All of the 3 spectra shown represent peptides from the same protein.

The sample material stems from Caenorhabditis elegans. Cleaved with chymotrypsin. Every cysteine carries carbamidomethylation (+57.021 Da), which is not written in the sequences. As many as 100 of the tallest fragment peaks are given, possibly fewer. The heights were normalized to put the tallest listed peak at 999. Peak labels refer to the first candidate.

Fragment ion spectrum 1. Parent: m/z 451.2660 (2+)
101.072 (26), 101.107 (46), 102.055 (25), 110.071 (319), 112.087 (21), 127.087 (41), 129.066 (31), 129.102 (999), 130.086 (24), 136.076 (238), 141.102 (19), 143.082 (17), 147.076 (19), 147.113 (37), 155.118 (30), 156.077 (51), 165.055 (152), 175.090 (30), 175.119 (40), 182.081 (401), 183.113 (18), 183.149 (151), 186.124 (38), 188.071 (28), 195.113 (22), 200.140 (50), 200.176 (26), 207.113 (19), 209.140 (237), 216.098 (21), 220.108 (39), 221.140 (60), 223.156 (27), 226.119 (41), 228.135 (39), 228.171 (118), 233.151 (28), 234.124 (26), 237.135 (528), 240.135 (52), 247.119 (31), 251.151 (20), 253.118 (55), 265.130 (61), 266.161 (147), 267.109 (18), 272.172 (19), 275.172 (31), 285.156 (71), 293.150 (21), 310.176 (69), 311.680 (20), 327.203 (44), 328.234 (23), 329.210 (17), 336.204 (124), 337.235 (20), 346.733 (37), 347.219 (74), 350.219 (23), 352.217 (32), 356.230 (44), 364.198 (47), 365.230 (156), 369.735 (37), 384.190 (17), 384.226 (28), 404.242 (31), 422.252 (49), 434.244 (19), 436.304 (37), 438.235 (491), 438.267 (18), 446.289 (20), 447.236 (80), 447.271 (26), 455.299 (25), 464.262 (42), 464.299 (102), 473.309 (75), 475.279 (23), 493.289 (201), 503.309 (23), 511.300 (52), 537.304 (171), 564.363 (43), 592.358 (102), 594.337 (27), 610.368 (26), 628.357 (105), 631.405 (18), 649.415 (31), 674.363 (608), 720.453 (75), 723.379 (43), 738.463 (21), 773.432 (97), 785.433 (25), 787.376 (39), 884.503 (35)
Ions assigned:
101.11,a1
110.07,H immonium
136.08,Y immonium
182.08,y1
200.18,a2
228.17,b2
253.12,y2
336.20,int(VHV)
337.24,a3
347.22,b3-H2O
352.22,b7-NH3(2+)
356.23,int(VKGA)
365.23,b3
422.25,int(HVKG)
436.30,a4
438.24,y4
446.29,b4-H2O
447.27,b4-NH3
464.30,b4
537.30,y5
631.41,b6-H2O
649.42,b6
674.36,y6
720.45,b7
773.43,y7
Possible identities: {"KVHVKGAY": 0.99}

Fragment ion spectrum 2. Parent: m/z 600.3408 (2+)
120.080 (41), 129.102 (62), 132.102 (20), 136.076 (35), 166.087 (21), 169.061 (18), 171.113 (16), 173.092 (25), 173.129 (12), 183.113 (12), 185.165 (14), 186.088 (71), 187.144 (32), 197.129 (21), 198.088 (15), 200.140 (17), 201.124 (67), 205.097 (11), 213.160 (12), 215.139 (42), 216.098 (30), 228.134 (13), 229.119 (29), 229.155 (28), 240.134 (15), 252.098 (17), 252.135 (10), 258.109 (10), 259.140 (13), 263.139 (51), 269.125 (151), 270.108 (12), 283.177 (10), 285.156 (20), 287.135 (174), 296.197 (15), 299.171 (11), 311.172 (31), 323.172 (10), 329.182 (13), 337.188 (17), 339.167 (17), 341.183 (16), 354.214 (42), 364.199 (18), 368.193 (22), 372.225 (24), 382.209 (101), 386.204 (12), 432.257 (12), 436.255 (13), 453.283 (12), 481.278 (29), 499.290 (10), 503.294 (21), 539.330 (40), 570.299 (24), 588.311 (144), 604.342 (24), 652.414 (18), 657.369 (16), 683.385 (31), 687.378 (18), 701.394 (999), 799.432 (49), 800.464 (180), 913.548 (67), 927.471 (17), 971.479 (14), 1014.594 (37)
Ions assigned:
132.10,y1
169.06,b2-NH3
173.09,int(TA)
185.17,int(LV-CO)
186.09,b2
187.14,int(TL-CO)
197.13,int(VP)
198.09,int(NT-H2O)
213.16,int(LV)
215.14,int(TL)
216.10,int(NT)
259.14,a3
269.13,b3-H2O
270.11,b3-NH3
287.14,b3
311.17,int(NTL-H2O)
329.18,int(NTL)
382.21,b4-H2O
432.26,y4
481.28,b5-H2O
499.29,b5
503.29,y5
570.30,int(PTAGSR)
604.34,y6
683.39,y7-H2O
701.39,y7
800.46,y8
913.55,y9
1014.59,y10
Possible identities: {"ANTLVPTAGSRL": 0.99}

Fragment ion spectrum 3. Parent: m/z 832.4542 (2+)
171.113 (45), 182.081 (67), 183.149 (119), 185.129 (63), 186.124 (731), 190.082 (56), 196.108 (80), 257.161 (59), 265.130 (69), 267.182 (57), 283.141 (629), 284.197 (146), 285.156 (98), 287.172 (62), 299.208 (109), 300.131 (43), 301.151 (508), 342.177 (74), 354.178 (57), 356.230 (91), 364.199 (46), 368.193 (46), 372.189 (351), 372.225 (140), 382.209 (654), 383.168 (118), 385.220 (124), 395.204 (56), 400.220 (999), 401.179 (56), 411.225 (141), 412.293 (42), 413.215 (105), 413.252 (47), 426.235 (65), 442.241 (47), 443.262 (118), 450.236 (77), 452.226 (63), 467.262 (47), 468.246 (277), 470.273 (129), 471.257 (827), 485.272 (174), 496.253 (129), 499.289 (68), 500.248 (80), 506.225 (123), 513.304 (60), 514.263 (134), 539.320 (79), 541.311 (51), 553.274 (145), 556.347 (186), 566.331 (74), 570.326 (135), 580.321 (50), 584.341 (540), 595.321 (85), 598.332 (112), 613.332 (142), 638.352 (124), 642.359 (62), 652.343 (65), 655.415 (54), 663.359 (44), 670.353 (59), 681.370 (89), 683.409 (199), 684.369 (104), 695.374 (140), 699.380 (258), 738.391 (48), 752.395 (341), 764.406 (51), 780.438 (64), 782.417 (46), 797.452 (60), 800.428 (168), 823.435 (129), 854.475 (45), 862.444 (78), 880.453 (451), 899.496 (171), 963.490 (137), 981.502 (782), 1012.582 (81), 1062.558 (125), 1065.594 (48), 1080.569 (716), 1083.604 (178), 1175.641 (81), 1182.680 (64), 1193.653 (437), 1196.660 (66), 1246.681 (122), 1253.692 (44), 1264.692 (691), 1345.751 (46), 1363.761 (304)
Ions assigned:
171.11,int(VA)
182.08,y1
185.13,int(AI)
186.12,int(GK)
283.14,b3-H2O
284.20,int(VAI)
285.16,int(GGGL)
287.17,int(GKT)
299.21,int(KVA)
301.15,b3
356.23,int(GKVA)
372.23,a4
382.21,b4-H2O
400.22,b4
411.23,y3
412.29,int(KVAI)
443.26,a5
450.24,y4-H2O
468.25,y4
471.26,b5
485.27,b11(2+)
556.35,a6
566.33,b6-H2O
584.34,b6
638.35,y6
655.42,a7
683.41,b7
695.37,y7
752.40,y8
823.44,y9
862.44,y10-H2O
880.45,y10
963.49,y11-H2O
981.50,y11
1062.56,y12-H2O
1080.57,y12
1175.64,y13-H2O
1193.65,y13
1196.66,b14
1246.68,y14-H2O
1253.69,b15
1264.69,y14
1345.75,y15-H2O
1363.76,y15
Possible identities: {"DGKVAIVTGAGGGLGKTY": 0.99}

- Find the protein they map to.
  SCP2 domain-containing protein (dhs-28, Q21481).

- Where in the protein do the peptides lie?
  DGKVAIVTGAGGGLGKTY (6-23), KVHVKGAY (119-126), ANTLVPTAGSRL (187-198).

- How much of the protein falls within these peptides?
  38/436 residues (9%).